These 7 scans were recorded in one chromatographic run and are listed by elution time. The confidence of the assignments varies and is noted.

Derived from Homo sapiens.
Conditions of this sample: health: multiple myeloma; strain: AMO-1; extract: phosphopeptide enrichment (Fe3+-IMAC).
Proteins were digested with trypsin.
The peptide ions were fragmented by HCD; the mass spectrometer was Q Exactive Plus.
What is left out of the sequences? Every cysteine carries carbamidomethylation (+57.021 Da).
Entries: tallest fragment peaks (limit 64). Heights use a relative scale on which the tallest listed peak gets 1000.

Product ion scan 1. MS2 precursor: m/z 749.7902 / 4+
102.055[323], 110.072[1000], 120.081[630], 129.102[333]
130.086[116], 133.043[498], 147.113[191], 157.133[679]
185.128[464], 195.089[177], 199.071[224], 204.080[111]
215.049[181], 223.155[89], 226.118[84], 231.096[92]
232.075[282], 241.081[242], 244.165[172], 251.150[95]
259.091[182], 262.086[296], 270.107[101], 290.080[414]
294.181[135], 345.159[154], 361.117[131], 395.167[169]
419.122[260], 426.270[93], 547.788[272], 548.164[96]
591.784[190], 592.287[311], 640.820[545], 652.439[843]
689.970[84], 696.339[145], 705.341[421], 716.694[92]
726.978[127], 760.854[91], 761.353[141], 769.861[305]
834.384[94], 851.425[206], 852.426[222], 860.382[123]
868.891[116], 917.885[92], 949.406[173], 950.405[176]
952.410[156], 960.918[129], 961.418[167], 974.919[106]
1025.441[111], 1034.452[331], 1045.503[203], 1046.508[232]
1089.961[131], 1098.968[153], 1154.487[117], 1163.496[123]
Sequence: IACEEEFS[Phospho]DS[Phospho]EEEGEGGRKNSSNFK with an M+1 precursor (prob. 90%)
Ion assignments:
102.055[323] Imm-E, 110.072[1000] n/a, 120.081[630] Imm-F, 129.102[333] y1-H2O+
130.086[116] y1-NH3+, 133.043[498] Imm-C(cam), 147.113[191] y1+, 157.133[679] a2+
185.128[464] b2+, 195.089[177] n/a, 199.071[224] n/a, 204.080[111] n/a
215.049[181] n/a, 223.155[89] n/a, 226.118[84] n/a, 231.096[92] n/a
232.075[282] n/a, 241.081[242] n/a, 244.165[172] n/a, 251.150[95] n/a
259.091[182] n/a, 262.086[296] n/a, 270.107[101] n/a, 290.080[414] n/a
294.181[135] y2+, 345.159[154] b3+, 361.117[131] internal ACE, 395.167[169] n/a
419.122[260] internal CEE, 426.270[93] n/a, 547.788[272] y10++, 548.164[96] internal CEEE
591.784[190] n/a, 592.287[311] n/a, 640.820[545] y12++, 652.439[843] n/a
689.970[84] n/a, 696.339[145] n/a, 705.341[421] y13++, 716.694[92] n/a
726.978[127] n/a, 760.854[91] y14-H2O++, 761.353[141] y14-NH3++, 769.861[305] y14++
834.384[94] y15++, 851.425[206] n/a, 852.426[222] n/a, 860.382[123] n/a
868.891[116] y16-H3PO4++, 917.885[92] y16++, 949.406[173] n/a, 950.405[176] n/a
952.410[156] n/a, 960.918[129] n/a, 961.418[167] n/a, 974.919[106] n/a
1025.441[111] n/a, 1034.452[331] n/a, 1045.503[203] n/a, 1046.508[232] n/a
1089.961[131] n/a, 1098.968[153] n/a, 1154.487[117] n/a, 1163.496[123] n/a

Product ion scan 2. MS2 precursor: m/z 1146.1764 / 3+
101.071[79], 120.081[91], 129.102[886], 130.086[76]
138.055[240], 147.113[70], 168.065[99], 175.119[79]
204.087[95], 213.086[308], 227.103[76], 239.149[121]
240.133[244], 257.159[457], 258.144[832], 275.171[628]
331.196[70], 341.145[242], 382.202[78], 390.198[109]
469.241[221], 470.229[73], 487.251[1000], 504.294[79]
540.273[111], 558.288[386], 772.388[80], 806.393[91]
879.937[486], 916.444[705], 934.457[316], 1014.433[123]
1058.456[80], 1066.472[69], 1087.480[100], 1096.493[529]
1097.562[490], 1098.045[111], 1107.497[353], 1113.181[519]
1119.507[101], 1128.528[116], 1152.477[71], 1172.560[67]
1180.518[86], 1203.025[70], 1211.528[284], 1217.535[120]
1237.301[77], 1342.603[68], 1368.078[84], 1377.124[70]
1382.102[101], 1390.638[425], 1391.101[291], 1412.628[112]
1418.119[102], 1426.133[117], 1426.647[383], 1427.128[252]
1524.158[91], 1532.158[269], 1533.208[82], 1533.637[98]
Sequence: FLSRS[Phospho]VEDVRPHHTDANNQSACFEAPDQK with an M+1 precursor (prob. 60%); or FLS[Phospho]RSVEDVRPHHTDANNQSACFEAPDQK with an M+1 precursor (prob. 15%); or FLS[Phospho]RSVEDVRPHHTDANN[Deamidated]QSACFEAPDQK (prob. 5%); or FLS[Phospho]RSVEDVRPHHTDAN[Deamidated]NQSACFEAPDQK (prob. 5%)
Ion assignments, assuming the first:
101.071[79] Imm-Q, 120.081[91] Imm-F, 129.102[886] y1-H2O+, 130.086[76] y1-NH3+
138.055[240] n/a, 147.113[70] y1+, 168.065[99] n/a, 175.119[79] n/a
204.087[95] n/a, 213.086[308] internal PD, 227.103[76] n/a, 239.149[121] n/a
240.133[244] n/a, 257.159[457] y2-H2O+, 258.144[832] y2-NH3+, 275.171[628] y2+
331.196[70] n/a, 341.145[242] internal PDQ, 382.202[78] n/a, 390.198[109] y3+
469.241[221] y4-H2O+, 470.229[73] y4-NH3+, 487.251[1000] y4+, 504.294[79] b4+
540.273[111] y5-H2O+, 558.288[386] y5+, 772.388[80] n/a, 806.393[91] n/a
879.937[486] b15-H3PO4++, 916.444[705] b8-H3PO4+, 934.457[316] n/a, 1014.433[123] b8+
1058.456[80] n/a, 1066.472[69] n/a, 1087.480[100] n/a, 1096.493[529] n/a
1097.562[490] n/a, 1098.045[111] n/a, 1107.497[353] n/a, 1113.181[519] parent-H3PO4+++
1119.507[101] n/a, 1128.528[116] n/a, 1152.477[71] n/a, 1172.560[67] b21-H3PO4++
1180.518[86] n/a, 1203.025[70] y21-NH3++, 1211.528[284] n/a, 1217.535[120] n/a
1237.301[77] n/a, 1342.603[68] n/a, 1368.078[84] n/a, 1377.124[70] n/a
1382.102[101] n/a, 1390.638[425] b24-H3PO4++, 1391.101[291] n/a, 1412.628[112] n/a
1418.119[102] n/a, 1426.133[117] n/a, 1426.647[383] n/a, 1427.128[252] n/a
1524.158[91] n/a, 1532.158[269] n/a, 1533.208[82] n/a, 1533.637[98] n/a

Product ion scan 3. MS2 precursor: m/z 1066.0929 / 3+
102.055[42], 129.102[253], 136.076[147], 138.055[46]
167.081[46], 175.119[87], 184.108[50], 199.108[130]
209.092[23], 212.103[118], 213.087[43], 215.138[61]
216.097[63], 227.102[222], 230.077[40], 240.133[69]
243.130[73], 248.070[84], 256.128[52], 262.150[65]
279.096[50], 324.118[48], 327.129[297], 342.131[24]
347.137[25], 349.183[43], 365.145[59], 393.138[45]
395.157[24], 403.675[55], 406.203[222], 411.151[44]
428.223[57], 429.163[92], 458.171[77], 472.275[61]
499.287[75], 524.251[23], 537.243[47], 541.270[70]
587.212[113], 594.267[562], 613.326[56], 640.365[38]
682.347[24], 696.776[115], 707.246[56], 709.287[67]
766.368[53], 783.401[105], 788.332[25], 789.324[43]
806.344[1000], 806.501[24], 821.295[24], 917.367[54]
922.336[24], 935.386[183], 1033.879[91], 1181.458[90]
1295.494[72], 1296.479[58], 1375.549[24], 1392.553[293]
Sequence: LEKQNST[Phospho]PESDYDNTPNDMEPDGMGSSR with an M+2 precursor (prob. 40%); or LEKQNSTPESDYDNT[Phospho]PNDMEPDGMGSSR with an M+2 precursor (prob. 25%); or LEKQNS[Phospho]TPESDYDNTPNDMEPDGMGSSR with an M+2 precursor (prob. 15%); or LEKQNSTPES[Phospho]DYDNTPNDMEPDGMGSSR with an M+2 precursor (prob. 10%)
Same sequence; the site is what is uncertain.
Ion assignments, assuming the first:
102.055[42] Imm-E, 129.102[253] n/a, 136.076[147] Imm-Y, 138.055[46] n/a
167.081[46] n/a, 175.119[87] y1+, 184.108[50] internal PN-CO, 199.108[130] internal TP
209.092[23] internal PE-H2O, 212.103[118] internal PN, 213.087[43] internal PD, 215.138[61] a2+
216.097[63] internal NT, 227.102[222] internal PE, 230.077[40] internal DN, 240.133[69] n/a
243.130[73] b2+, 248.070[84] n/a, 256.128[52] n/a, 262.150[65] y2+
279.096[50] internal DY, 324.118[48] internal EPD-H2O, 327.129[297] internal PND, 342.131[24] internal EPD
347.137[25] n/a, 349.183[43] y3+, 365.145[59] n/a, 393.138[45] internal YDN
395.157[24] y8-NH3++, 403.675[55] y8++, 406.203[222] y4+, 411.151[44] n/a
428.223[57] n/a, 429.163[92] internal PESD, 458.171[77] internal PNDM, 472.275[61] n/a
499.287[75] b4+, 524.251[23] n/a, 537.243[47] y5+, 541.270[70] n/a
587.212[113] internal PNDME, 594.267[562] y6+, 613.326[56] b5+, 640.365[38] n/a
682.347[24] b6-H2O+, 696.776[115] y13++, 707.246[56] internal PESDYD, 709.287[67] y7+
766.368[53] n/a, 783.401[105] b7-H3PO4+, 788.332[25] y8-H2O+, 789.324[43] y8-NH3+
806.344[1000] y8+, 806.501[24] n/a, 821.295[24] n/a, 917.367[54] y9-H2O+
922.336[24] n/a, 935.386[183] y9+, 1033.879[91] n/a, 1181.458[90] y11+
1295.494[72] y12+, 1296.479[58] n/a, 1375.549[24] n/a, 1392.553[293] y13+

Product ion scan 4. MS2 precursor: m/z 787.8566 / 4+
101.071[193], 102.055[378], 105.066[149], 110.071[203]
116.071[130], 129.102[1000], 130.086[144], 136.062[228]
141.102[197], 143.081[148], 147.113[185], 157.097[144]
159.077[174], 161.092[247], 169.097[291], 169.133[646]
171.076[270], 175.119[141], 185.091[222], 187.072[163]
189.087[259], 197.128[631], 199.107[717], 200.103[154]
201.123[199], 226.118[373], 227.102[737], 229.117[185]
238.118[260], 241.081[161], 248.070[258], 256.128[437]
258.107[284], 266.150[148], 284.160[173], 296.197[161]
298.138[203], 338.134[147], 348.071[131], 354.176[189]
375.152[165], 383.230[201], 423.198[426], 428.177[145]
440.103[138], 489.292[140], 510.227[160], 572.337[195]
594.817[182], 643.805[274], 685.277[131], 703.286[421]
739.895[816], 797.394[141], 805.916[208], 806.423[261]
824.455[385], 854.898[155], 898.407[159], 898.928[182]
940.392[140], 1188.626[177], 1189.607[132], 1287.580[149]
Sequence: TSADAQEPASPVVSPQQS[Phospho]PPTS[Phospho]PHTWRK with an M+2 precursor (prob. 70%); or TSADAQEPASPVVSPQQS[Phospho]PPT[Phospho]SPHTWRK with an M+2 precursor (prob. 10%); or TSADAQEPASPVVS[Phospho]PQQSPPTS[Phospho]PHTWRK with an M+2 precursor (prob. 5%)
Same sequence; the site is what is uncertain.
Ion assignments, assuming the first:
101.071[193] Imm-Q, 102.055[378] Imm-E, 105.066[149] n/a, 110.071[203] Imm-H
116.071[130] n/a, 129.102[1000] y1-H2O+, 130.086[144] y1-NH3+, 136.062[228] n/a
141.102[197] n/a, 143.081[148] n/a, 147.113[185] y1+, 157.097[144] n/a
159.077[174] n/a, 161.092[247] a2+, 169.097[291] n/a, 169.133[646] n/a
171.076[270] b2-H2O+, 175.119[141] n/a, 185.091[222] n/a, 187.072[163] n/a
189.087[259] b2+, 197.128[631] n/a, 199.107[717] n/a, 200.103[154] n/a
201.123[199] n/a, 226.118[373] n/a, 227.102[737] n/a, 229.117[185] n/a
238.118[260] internal PAS-H2O, 241.081[161] n/a, 248.070[258] n/a, 256.128[437] internal PAS
258.107[284] internal ADA, 266.150[148] internal SPV-H2O, 284.160[173] internal SPV, 296.197[161] internal PVV
298.138[203] internal EPA, 338.134[147] n/a, 348.071[131] n/a, 354.176[189] internal PQQ
375.152[165] b4+, 383.230[201] internal SPVV, 423.198[426] n/a, 428.177[145] b5-H2O+
440.103[138] n/a, 489.292[140] y3+, 510.227[160] n/a, 572.337[195] n/a
594.817[182] y10-H3PO4++, 643.805[274] y10++, 685.277[131] b7-H2O+, 703.286[421] b7+
739.895[816] n/a, 797.394[141] n/a, 805.916[208] n/a, 806.423[261] n/a
824.455[385] y6+, 854.898[155] y14-H3PO4++, 898.407[159] n/a, 898.928[182] n/a
940.392[140] b10-H2O+, 1188.626[177] y10-H3PO4+, 1189.607[132] n/a, 1287.580[149] n/a

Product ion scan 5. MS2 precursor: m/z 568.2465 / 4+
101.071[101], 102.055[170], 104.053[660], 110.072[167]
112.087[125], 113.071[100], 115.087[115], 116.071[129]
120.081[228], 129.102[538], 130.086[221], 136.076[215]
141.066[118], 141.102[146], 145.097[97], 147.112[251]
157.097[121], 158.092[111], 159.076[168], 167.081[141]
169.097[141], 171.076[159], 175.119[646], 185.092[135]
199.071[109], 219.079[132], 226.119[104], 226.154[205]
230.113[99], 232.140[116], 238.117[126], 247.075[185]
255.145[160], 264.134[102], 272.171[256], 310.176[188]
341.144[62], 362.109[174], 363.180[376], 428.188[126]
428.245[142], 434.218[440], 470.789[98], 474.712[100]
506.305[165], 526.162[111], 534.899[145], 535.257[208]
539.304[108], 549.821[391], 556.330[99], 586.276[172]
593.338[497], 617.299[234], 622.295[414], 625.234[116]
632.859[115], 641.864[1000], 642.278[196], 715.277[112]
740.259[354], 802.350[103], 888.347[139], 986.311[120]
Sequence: VSEEQTQPPS[Phospho]PAGAGMSTAMGR with an M+1 precursor (prob. 70%); or VS[Phospho]EEQTQPPSPAGAGMSTAMGR with an M+1 precursor (prob. 15%)
Same sequence; the site is what is uncertain.
Ion assignments, assuming the first:
101.071[101] Imm-Q, 102.055[170] Imm-E, 104.053[660] Imm-M, 110.072[167] n/a
112.087[125] Imm-R-NH3, 113.071[100] n/a, 115.087[115] n/a, 116.071[129] n/a
120.081[228] n/a, 129.102[538] n/a, 130.086[221] n/a, 136.076[215] n/a
141.066[118] n/a, 141.102[146] n/a, 145.097[97] n/a, 147.112[251] n/a
157.097[121] n/a, 158.092[111] y1-NH3+, 159.076[168] n/a, 167.081[141] n/a
169.097[141] b2-H2O+, 171.076[159] n/a, 175.119[646] y1+, 185.092[135] n/a
199.071[109] n/a, 219.079[132] n/a, 226.119[104] internal PAG, 226.154[205] n/a
230.113[99] n/a, 232.140[116] y2+, 238.117[126] n/a, 247.075[185] n/a
255.145[160] n/a, 264.134[102] n/a, 272.171[256] n/a, 310.176[188] n/a
341.144[62] n/a, 362.109[174] internal PPS[Phospho], 363.180[376] y3+, 428.188[126] n/a
428.245[142] n/a, 434.218[440] y4+, 470.789[98] n/a, 474.712[100] n/a
506.305[165] n/a, 526.162[111] n/a, 534.899[145] n/a, 535.257[208] n/a
539.304[108] n/a, 549.821[391] n/a, 556.330[99] n/a, 586.276[172] n/a
593.338[497] n/a, 617.299[234] n/a, 622.295[414] y6+, 625.234[116] n/a
632.859[115] n/a, 641.864[1000] n/a, 642.278[196] n/a, 715.277[112] n/a
740.259[354] n/a, 802.350[103] b7+, 888.347[139] n/a, 986.311[120] n/a

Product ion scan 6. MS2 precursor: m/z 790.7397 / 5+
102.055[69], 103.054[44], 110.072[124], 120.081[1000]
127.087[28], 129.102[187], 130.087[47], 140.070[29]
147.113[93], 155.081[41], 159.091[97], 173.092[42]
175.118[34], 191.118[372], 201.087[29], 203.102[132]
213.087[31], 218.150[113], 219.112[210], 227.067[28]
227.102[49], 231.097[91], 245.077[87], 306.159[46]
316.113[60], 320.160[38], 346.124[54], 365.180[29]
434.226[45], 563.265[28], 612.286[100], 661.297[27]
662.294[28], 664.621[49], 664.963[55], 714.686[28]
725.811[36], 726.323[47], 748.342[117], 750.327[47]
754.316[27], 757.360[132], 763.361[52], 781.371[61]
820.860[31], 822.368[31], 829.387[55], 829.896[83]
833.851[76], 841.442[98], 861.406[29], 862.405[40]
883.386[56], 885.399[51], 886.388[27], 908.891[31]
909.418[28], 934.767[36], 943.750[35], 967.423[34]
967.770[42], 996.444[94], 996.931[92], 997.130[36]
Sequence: FATEDEAWAFVRKS[Phospho]AS[Phospho]PEVSEGHENQHGQESEAK with an M+2 precursor (prob. 75%); or FAT[Phospho]EDEAWAFVRKSAS[Phospho]PEVSEGHENQHGQESEAK with an M+2 precursor (prob. 5%)
Same sequence; the site is what is uncertain.
Ion assignments, assuming the first:
102.055[69] Imm-E, 103.054[44] n/a, 110.072[124] Imm-H, 120.081[1000] Imm-F
127.087[28] n/a, 129.102[187] y1-H2O+, 130.087[47] y1-NH3+, 140.070[29] n/a
147.113[93] y1+, 155.081[41] internal AT-H2O, 159.091[97] Imm-W, 173.092[42] internal AT
175.118[34] n/a, 191.118[372] a2+, 201.087[29] internal EA, 203.102[132] internal TE-CO
213.087[31] internal TE-H2O, 218.150[113] y2+, 219.112[210] b2+, 227.067[28] internal ED-H2O
227.102[49] internal PE, 231.097[91] internal TE, 245.077[87] internal ED, 306.159[46] n/a
316.113[60] internal DEA, 320.160[38] b3+, 346.124[54] internal TED, 365.180[29] n/a
434.226[45] y4+, 563.265[28] y5+, 612.286[100] n/a, 661.297[27] n/a
662.294[28] n/a, 664.621[49] y18+++, 664.963[55] n/a, 714.686[28] n/a
725.811[36] y13++, 726.323[47] n/a, 748.342[117] y7+, 750.327[47] n/a
754.316[27] n/a, 757.360[132] n/a, 763.361[52] n/a, 781.371[61] n/a
820.860[31] n/a, 822.368[31] n/a, 829.387[55] n/a, 829.896[83] n/a
833.851[76] y15++, 841.442[98] n/a, 861.406[29] n/a, 862.405[40] n/a
883.386[56] y16++, 885.399[51] y8+, 886.388[27] b15-H2O++, 908.891[31] n/a
909.418[28] n/a, 934.767[36] n/a, 943.750[35] n/a, 967.423[34] n/a
967.770[42] n/a, 996.444[94] y18++, 996.931[92] n/a, 997.130[36] n/a

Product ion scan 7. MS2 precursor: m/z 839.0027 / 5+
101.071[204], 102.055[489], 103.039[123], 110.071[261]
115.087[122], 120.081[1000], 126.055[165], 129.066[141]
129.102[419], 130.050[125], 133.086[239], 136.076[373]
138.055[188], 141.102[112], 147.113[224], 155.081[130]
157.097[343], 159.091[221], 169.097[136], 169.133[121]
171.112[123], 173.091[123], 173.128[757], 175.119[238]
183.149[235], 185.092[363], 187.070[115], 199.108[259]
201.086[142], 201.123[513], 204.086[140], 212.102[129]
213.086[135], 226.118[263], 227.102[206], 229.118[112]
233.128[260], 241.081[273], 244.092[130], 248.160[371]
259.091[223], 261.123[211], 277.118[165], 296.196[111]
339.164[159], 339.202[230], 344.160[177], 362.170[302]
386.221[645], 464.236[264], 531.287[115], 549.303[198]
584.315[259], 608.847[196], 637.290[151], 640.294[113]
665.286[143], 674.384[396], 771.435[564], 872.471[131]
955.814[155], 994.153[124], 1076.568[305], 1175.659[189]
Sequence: TVS[Phospho]SPIPYTPS[Phospho]PSSSRPISPGLSYASHTVGFTPPTSLTR with an M+1 precursor (prob. 10%); or TVS[Phospho]SPIPYTPSPSSSRPIS[Phospho]PGLSYASHTVGFTPPTSLTR with an M+1 precursor (prob. 10%); or TVSS[Phospho]PIPY[Phospho]TPSPSSSRPISPGLSYASHTVGFTPPTSLTR with an M+1 precursor (prob. 10%); or TVS[Phospho]SPIPYT[Phospho]PSPSSSRPISPGLSYASHTVGFTPPTSLTR with an M+1 precursor (prob. 5%)
Same sequence; the site is what is uncertain.
Ion assignments, assuming the first:
101.071[204] n/a, 102.055[489] n/a, 103.039[123] n/a, 110.071[261] Imm-H
115.087[122] n/a, 120.081[1000] Imm-F, 126.055[165] n/a, 129.066[141] n/a
129.102[419] n/a, 130.050[125] n/a, 133.086[239] n/a, 136.076[373] Imm-Y
138.055[188] n/a, 141.102[112] n/a, 147.113[224] n/a, 155.081[130] n/a
157.097[343] n/a, 159.091[221] n/a, 169.097[136] n/a, 169.133[121] n/a
171.112[123] n/a, 173.091[123] n/a, 173.128[757] a2+, 175.119[238] y1+
183.149[235] n/a, 185.092[363] n/a, 187.070[115] n/a, 199.108[259] n/a
201.086[142] n/a, 201.123[513] b2+, 204.086[140] n/a, 212.102[129] n/a
213.086[135] n/a, 226.118[263] n/a, 227.102[206] n/a, 229.118[112] n/a
233.128[260] n/a, 241.081[273] n/a, 244.092[130] n/a, 248.160[371] n/a
259.091[223] n/a, 261.123[211] n/a, 277.118[165] n/a, 296.196[111] n/a
339.164[159] n/a, 339.202[230] n/a, 344.160[177] internal PYT-H2O, 362.170[302] internal PYT
386.221[645] y7++, 464.236[264] n/a, 531.287[115] n/a, 549.303[198] n/a
584.315[259] n/a, 608.847[196] n/a, 637.290[151] a6+, 640.294[113] n/a
665.286[143] b6+, 674.384[396] y6+, 771.435[564] y7+, 872.471[131] y8+
955.814[155] n/a, 994.153[124] n/a, 1076.568[305] y10+, 1175.659[189] y11+